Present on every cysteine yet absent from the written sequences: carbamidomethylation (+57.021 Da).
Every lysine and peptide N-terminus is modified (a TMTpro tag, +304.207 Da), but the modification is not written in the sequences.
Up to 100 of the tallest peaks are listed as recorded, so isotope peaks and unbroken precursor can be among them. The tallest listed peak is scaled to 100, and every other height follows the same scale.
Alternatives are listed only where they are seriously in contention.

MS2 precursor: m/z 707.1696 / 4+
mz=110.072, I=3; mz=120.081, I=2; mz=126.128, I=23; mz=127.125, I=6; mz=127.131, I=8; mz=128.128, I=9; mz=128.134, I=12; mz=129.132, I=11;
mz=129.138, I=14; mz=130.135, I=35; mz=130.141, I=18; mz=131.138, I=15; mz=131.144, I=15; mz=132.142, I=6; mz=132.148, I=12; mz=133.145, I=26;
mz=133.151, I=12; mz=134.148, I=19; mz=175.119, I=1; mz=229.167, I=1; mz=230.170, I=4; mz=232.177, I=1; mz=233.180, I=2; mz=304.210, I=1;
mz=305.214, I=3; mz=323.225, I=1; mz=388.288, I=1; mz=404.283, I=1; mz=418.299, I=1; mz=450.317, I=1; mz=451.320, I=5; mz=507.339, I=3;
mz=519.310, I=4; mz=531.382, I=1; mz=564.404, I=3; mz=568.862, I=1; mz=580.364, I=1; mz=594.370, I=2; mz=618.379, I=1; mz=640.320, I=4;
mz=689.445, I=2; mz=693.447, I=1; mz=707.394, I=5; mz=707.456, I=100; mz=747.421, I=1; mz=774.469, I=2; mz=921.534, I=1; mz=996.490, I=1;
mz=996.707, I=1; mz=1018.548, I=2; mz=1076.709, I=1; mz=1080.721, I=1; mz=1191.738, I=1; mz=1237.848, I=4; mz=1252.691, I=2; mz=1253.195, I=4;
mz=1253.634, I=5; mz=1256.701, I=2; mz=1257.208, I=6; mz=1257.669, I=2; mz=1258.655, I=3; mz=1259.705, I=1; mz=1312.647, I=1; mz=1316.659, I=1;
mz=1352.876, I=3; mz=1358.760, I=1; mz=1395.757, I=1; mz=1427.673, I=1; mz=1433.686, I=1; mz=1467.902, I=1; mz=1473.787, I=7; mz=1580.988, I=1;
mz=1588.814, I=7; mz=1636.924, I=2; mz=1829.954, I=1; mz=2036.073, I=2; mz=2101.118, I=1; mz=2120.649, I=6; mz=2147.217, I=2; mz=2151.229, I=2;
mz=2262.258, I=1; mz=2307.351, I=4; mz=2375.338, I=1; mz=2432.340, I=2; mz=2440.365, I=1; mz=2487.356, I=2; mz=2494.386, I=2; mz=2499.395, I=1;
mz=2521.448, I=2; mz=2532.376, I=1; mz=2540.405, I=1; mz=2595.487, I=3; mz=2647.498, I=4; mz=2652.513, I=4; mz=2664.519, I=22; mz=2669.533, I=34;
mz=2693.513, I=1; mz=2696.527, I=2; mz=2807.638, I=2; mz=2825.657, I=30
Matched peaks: 451.320 (y1 +K), 564.404 (y2 +L), 996.707 (y3 +K), 1237.848 (y5 +LQ), 1352.876 (y6 +D), 1467.902 (y7 +D), 1580.988 (y8 +L), 2307.351 (y14), 404.283 (b1 +V), 519.310 (b2 +D), 618.379 (b3 +V), 747.421 (b4 +E), 1018.548 (b6 +RD), 1358.760 (b9 +NLL), 1473.787 (b10 +D), 1588.814 (b11 +D), 1829.954 (b13 +LQ), 2262.258 (b14 +K), 2375.338 (b15 +L), 2825.657 (p), 305.214 (intact tag), 126.128 (reporter ion), 127.125 (reporter ion), 127.131 (reporter ion), 128.128 (reporter ion), 128.134 (reporter ion), 129.132 (reporter ion), 129.138 (reporter ion), 130.135 (reporter ion), 130.141 (reporter ion), 131.138 (reporter ion), 131.144 (reporter ion), 132.142 (reporter ion), 132.148 (reporter ion), 133.145 (reporter ion), 133.151 (reporter ion), 134.148 (reporter ion)
Likeliest peptide: VDVERDNLLDDLQKLK
Estimated confidence: near certain, 99%
Calculated monoisotopic mass: 2824.6480 Da
Precursor mass error: +0.5 ppm
Bonds covered: 12 of 15
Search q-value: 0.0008
Protein: Desmin (DES, A0A9F2KTA2)
Residues whose order the peaks leave open: R5-D6, N7-L8, L12-Q13

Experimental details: The sample was taken from Python bivittatus. Sample details: material: heart ventricle tissue; mixed: pooled feeding timepoints (TMT multiplex). Proteins were subjected to digestion with trypsin. Mass spectrometer: Q Exactive HF-X. Fragments with a clear isotope pattern were recalculated as singly charged ions.